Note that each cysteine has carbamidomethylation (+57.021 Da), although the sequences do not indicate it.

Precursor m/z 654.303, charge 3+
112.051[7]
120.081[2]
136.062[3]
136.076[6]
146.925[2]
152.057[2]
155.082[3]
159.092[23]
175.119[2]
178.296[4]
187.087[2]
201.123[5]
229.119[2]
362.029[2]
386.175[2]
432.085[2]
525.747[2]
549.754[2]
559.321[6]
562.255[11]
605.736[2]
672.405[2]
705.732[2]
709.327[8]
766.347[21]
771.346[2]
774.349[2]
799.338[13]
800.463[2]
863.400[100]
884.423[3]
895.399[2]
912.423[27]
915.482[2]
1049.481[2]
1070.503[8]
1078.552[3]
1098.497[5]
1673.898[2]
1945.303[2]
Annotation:
y1	175.119
y5	562.255
y6	709.327
y7	766.347
y8	863.400
y9	1049.481
b7	799.338
b8	912.423
b9	1098.497
b9^2	549.754
b8-17	895.399
a7	771.346
a8	884.423
a9	1070.503
internal PG	155.082
imm F	120.081
imm W	159.092
Leading candidate: VDEHGNFLWPGFGENSR (confidence 90%)
Molecular formula: C88H121N25O27
Calculated monoisotopic mass: 1959.8864 Da
Share of listed intensity explained: 78%
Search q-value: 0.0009
Order taken from the database: V1-F7, G13-S16

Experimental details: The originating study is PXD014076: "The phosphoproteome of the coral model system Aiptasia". The sample was obtained from Exaiptasia diaphana. Sample conditions: material: whole anemones; extract: TiO2 phosphopeptide enrichment after high pH fractionation. Digestion: trypsin. These are deconvoluted peaks, so an ion of higher charge, the precursor included, can appear at its 1+ m/z.